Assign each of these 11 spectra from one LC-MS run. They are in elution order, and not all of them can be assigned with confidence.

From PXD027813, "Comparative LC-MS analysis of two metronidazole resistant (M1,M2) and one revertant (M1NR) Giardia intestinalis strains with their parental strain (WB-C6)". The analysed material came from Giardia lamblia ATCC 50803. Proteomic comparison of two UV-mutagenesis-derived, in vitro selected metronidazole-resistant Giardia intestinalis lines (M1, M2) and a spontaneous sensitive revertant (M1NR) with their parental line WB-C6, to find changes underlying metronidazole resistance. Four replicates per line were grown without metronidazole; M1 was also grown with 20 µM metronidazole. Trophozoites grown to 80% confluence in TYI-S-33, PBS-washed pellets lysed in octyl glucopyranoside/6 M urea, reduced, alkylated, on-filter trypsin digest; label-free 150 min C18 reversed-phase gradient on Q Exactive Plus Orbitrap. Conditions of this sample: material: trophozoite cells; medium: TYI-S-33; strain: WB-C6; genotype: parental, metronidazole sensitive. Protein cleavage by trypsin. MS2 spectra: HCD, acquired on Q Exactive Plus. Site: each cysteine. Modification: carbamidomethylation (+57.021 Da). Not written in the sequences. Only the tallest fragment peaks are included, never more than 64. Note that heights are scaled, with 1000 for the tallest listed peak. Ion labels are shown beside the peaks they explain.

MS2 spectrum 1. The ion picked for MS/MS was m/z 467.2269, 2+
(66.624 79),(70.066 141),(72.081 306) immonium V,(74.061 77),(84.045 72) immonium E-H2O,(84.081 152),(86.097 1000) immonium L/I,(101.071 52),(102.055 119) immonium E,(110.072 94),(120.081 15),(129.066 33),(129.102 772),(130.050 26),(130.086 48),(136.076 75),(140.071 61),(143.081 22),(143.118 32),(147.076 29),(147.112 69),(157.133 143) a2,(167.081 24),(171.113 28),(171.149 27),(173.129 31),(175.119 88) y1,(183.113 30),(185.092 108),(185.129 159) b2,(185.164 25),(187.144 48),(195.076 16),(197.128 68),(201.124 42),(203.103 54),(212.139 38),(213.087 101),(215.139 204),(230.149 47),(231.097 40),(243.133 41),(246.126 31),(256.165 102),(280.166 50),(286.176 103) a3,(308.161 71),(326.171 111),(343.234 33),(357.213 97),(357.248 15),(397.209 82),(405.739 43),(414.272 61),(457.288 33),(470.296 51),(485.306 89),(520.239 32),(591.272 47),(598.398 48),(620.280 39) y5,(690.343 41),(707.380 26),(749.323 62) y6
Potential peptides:
1. LAEGVCER (confidence 85%)
Chemical formula: C37H64N12O14S
Calculated monoisotopic mass: 932.4386 Da
Bonds covered: 3 of 7

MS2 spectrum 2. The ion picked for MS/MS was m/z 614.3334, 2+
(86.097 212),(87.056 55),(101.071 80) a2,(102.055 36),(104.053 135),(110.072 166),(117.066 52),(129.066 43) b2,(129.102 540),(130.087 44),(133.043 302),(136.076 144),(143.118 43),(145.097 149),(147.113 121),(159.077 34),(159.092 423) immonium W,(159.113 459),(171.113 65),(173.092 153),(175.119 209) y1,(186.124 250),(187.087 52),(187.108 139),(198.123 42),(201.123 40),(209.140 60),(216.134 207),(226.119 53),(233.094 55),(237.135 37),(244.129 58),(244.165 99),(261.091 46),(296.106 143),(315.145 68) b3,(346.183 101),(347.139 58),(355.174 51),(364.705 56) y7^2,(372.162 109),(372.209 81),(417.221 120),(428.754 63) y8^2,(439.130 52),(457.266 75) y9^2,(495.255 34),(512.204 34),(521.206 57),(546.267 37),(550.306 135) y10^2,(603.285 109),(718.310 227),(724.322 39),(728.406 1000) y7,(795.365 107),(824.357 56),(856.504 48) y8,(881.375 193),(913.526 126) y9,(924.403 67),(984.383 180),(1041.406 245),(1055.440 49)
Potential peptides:
1. GAWGKPQGTVAR (confidence 90%)
Chemical formula: C54H86N18O15
Calculated monoisotopic mass: 1226.6520 Da
Bonds covered: 5 of 11

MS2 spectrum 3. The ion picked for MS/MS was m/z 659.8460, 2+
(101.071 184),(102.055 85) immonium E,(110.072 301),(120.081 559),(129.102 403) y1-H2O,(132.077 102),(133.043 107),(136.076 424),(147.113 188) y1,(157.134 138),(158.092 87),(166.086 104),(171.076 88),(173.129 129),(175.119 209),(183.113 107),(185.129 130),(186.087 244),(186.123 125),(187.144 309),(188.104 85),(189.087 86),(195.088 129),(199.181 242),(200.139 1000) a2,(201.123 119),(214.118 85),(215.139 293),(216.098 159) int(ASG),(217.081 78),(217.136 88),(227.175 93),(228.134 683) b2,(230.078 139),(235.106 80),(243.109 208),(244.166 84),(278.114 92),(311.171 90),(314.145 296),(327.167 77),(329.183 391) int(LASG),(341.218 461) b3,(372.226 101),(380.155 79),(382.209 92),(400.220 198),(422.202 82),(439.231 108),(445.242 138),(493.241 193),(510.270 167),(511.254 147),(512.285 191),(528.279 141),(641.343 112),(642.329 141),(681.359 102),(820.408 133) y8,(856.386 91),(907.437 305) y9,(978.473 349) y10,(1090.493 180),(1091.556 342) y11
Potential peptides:
1. NILASGSADETIK (confidence 90%)
Chemical formula: C55H95N15O22
Calculated monoisotopic mass: 1317.6776 Da
Bonds covered: 5 of 12

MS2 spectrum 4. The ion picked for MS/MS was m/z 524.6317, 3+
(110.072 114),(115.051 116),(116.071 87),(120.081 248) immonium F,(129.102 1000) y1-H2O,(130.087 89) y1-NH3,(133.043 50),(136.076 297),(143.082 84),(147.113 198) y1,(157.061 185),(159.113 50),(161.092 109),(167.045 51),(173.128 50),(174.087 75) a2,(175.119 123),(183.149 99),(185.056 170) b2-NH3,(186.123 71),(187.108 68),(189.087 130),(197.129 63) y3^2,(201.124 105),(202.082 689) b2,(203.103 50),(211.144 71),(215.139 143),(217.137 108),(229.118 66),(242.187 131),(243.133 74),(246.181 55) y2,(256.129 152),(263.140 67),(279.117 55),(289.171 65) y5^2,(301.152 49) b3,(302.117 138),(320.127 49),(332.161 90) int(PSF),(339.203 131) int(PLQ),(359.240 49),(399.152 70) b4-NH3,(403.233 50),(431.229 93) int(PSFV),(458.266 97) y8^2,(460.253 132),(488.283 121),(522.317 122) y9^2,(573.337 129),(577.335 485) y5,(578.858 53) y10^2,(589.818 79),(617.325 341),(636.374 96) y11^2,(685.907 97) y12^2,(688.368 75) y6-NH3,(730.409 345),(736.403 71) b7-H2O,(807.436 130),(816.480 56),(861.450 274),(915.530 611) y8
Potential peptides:
1. SNVDLKPLQPSFVK (confidence 99%)
Chemical formula: C72H118N18O21
Calculated monoisotopic mass: 1570.8719 Da
Bonds covered: 9 of 13

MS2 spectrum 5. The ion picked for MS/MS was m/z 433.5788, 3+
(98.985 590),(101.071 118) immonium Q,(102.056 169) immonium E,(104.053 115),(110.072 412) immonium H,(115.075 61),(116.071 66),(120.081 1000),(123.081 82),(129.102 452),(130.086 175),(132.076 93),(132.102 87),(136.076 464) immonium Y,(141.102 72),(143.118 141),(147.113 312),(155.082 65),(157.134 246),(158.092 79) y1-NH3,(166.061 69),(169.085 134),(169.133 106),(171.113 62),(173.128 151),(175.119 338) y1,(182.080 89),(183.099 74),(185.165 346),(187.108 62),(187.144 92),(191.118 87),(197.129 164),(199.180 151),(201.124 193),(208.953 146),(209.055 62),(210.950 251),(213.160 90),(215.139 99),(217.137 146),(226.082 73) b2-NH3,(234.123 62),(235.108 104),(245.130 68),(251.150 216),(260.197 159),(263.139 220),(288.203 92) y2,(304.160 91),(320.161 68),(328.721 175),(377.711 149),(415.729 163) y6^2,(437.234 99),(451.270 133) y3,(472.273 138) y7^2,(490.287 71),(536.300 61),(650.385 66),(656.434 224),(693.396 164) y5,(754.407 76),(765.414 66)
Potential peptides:
1. NQLLHEIYLR (confidence 99%)
Chemical formula: C59H95N17O16
Calculated monoisotopic mass: 1297.7143 Da
Bonds covered: 6 of 9

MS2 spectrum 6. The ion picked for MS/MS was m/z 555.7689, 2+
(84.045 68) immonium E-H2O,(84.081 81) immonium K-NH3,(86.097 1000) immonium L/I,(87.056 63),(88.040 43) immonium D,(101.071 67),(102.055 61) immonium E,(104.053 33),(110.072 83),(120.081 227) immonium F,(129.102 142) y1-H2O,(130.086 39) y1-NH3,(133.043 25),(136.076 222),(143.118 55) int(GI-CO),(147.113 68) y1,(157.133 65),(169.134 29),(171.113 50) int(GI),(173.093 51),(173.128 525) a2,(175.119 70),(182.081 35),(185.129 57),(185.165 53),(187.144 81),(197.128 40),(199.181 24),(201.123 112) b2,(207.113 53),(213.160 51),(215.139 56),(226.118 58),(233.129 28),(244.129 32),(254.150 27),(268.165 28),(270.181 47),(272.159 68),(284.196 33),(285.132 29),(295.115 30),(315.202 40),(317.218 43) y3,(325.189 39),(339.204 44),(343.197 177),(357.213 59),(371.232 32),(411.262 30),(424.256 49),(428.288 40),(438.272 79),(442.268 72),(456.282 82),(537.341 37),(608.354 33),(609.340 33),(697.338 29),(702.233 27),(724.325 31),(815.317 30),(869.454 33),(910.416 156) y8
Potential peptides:
1. SISDEFDGIK (confidence 90%)
Chemical formula: C48H75N11O19
Calculated monoisotopic mass: 1109.5241 Da
Bonds covered: 3 of 9

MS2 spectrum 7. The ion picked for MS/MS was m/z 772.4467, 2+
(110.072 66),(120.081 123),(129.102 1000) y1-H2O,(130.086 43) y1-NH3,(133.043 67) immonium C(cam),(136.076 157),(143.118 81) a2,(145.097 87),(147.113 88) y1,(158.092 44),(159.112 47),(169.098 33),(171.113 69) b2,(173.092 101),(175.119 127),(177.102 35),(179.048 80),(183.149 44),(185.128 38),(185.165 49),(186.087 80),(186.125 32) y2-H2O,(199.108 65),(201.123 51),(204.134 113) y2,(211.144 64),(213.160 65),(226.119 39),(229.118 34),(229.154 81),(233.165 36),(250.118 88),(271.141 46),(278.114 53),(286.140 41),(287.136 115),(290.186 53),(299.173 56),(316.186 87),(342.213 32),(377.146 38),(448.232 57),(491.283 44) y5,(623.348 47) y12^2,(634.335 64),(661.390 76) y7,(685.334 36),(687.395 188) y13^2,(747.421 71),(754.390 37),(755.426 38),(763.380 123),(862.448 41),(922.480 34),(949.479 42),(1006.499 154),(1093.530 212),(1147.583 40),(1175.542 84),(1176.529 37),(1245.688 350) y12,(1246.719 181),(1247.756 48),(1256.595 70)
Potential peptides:
1. AVKPTCLLGLSTVGK (confidence 90%)
Chemical formula: C68H122N18O20S
Calculated monoisotopic mass: 1542.8803 Da
Bonds covered: 6 of 14

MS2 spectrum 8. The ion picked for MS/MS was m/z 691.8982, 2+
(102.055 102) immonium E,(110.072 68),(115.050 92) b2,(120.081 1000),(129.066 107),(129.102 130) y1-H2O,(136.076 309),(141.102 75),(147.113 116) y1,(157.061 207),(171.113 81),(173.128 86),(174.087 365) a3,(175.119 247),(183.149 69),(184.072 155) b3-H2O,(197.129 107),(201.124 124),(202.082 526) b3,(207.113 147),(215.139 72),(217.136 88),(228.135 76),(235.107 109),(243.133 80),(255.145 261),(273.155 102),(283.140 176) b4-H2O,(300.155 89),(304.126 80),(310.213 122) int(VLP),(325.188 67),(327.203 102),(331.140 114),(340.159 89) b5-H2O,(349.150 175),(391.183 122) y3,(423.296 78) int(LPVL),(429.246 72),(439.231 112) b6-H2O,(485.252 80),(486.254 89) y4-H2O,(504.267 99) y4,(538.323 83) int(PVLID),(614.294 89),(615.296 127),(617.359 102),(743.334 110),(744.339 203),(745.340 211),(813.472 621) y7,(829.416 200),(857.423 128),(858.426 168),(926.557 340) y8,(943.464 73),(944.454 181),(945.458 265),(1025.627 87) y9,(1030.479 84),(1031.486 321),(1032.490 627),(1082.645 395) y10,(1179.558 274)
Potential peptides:
1. GGSVGVLPVLIDEK (confidence 50%)
2. GGSVGVLPVLLDEK (confidence 50%)
These differ only by I and L, which have the same mass.

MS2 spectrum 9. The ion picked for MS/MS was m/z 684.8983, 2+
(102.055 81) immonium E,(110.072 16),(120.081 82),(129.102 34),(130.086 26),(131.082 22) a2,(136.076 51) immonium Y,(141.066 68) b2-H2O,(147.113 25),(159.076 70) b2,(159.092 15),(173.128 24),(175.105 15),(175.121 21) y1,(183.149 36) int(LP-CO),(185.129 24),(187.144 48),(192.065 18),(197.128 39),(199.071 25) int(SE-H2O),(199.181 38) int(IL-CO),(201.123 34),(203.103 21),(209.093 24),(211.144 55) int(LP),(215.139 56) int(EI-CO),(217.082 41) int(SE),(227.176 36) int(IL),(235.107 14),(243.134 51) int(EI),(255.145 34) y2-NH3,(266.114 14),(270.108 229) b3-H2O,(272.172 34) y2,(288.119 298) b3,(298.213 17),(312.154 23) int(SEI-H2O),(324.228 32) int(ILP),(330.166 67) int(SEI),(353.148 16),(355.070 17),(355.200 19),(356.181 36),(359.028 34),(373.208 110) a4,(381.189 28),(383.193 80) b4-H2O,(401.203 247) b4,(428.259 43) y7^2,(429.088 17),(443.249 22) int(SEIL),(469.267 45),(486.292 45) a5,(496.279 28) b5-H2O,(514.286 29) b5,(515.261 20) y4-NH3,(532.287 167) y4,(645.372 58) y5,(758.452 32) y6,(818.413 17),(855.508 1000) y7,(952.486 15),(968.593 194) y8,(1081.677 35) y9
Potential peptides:
1. ASEILPLLPYPR (confidence 99%)
Chemical formula: C65H105N15O17
Calculated monoisotopic mass: 1367.7813 Da
Bonds covered: 9 of 11

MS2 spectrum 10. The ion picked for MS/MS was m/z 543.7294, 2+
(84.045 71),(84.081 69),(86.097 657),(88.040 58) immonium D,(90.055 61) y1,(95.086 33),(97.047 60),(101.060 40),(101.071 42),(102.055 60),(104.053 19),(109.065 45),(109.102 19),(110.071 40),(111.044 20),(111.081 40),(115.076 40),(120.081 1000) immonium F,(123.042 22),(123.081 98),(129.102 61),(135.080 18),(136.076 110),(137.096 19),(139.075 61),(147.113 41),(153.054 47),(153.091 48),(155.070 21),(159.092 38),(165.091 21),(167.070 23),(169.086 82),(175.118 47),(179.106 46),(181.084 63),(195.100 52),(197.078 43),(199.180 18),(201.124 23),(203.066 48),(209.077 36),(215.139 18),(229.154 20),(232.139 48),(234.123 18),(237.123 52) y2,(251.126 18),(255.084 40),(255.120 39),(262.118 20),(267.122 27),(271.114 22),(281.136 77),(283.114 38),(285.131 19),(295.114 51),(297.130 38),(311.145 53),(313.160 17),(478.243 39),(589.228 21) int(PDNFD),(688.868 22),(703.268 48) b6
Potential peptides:
1. NPDNFDFFA (confidence 90%)
Chemical formula: C51H63N11O16
Calculated monoisotopic mass: 1085.4454 Da
Bonds covered: 3 of 8

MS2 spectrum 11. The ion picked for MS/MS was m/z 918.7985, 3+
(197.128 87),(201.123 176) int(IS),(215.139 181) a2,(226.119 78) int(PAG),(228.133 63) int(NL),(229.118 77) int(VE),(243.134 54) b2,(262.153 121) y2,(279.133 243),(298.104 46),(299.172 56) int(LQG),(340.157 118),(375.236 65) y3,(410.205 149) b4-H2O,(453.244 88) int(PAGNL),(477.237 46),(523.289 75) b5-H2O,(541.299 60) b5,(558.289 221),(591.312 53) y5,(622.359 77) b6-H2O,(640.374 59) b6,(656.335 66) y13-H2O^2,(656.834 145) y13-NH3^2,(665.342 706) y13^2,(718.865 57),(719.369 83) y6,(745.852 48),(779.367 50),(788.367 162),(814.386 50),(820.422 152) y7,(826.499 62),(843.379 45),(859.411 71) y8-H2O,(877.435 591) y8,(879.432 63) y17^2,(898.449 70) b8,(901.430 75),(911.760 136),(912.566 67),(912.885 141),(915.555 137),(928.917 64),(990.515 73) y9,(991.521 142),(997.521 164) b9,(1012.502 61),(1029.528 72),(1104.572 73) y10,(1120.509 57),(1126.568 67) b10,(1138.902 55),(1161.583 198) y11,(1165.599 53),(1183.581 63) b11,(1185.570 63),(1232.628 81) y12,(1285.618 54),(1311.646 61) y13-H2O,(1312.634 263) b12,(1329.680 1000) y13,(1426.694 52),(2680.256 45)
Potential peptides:
1. ELQGLVEEVEGEIPAGNLGTQTDISR (confidence 99%)
Chemical formula: C116H192N32O45
Calculated monoisotopic mass: 2753.3719 Da
Bonds covered: 19 of 25